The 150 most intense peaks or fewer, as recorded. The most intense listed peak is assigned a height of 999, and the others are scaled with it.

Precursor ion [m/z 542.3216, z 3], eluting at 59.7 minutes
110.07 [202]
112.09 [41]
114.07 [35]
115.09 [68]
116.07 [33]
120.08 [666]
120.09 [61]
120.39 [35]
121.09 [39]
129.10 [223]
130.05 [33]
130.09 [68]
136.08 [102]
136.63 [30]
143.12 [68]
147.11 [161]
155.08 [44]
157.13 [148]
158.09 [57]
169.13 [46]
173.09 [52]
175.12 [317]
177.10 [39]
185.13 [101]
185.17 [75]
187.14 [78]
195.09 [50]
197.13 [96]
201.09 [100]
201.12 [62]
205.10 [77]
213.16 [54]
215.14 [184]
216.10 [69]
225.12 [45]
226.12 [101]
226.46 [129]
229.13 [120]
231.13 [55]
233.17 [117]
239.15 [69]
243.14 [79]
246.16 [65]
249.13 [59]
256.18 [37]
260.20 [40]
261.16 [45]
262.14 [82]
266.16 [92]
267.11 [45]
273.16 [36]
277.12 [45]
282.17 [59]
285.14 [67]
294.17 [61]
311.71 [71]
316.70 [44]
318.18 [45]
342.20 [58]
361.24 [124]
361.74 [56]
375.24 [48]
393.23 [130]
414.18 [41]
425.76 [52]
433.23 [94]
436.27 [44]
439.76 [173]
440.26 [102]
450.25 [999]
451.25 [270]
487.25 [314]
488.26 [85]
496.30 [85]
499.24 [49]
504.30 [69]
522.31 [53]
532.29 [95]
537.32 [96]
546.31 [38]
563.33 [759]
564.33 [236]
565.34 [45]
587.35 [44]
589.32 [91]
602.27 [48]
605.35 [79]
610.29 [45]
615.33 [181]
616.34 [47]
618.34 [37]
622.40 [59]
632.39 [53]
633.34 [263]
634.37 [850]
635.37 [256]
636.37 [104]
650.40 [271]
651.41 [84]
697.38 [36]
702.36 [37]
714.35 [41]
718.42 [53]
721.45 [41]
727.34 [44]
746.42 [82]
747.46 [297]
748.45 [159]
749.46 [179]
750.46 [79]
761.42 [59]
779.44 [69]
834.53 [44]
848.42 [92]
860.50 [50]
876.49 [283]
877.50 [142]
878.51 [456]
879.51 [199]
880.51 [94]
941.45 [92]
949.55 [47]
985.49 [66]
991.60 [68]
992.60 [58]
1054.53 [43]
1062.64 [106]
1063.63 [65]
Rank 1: KHGLTLVELALGFAR (confidence 0.99)
Molecular formula: C75H125N21O19; Mass error: -1.9 ppm; Matched intensity: 64%; Backbone bonds with an ion: 12 of 14; Measured neutral mass: 1623.943 Da; Order not shown by the fragments: K1-H2, G3-L4
What each peak is:
110.07 immonium H
112.09 immonium R-NH3
120.08 immonium F
121.09 immonium F 13C
157.13 internal-LA-CO
158.09 y1-NH3
175.12 y1
177.10 internal-GF-CO
185.13 internal-LA
185.17 internal-LV-CO
187.14 internal-LT-CO
195.09 internal-HG
197.13 internal-LT-H2O
205.10 internal-GF
213.16 internal-LV
215.14 internal-LT
225.12 internal-EL-H2O
243.14 internal-EL
246.16 y2
266.16 b2
282.17 y5^2+
316.70 b6-H2O^2+
318.18 internal-LGF
342.20 internal-LVE
375.24 b7^2+
393.23 y3
433.23 y4-NH3
436.27 b4
439.76 b8^2+
440.26 b8^2+ 13C
450.25 y4
451.25 y4 13C
496.30 b9^2+
537.32 b5
546.31 y5-NH3
563.33 y5
564.33 y5 13C
565.34 y5 13C2
632.39 b6-H2O
634.37 y6
635.37 y6 13C
636.37 y6 13C2
650.40 b6
651.41 b6 13C
747.46 y7
748.45 y7 13C
749.46 b7
860.50 b8-H2O
876.49 y8
877.50 y8 13C
878.51 b8
879.51 b8 13C
880.51 b8 13C2
991.60 b9
992.60 b9 13C
1062.64 b10

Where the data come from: The proteins were cleaved with trypsin. The method of fragmentation was HCD.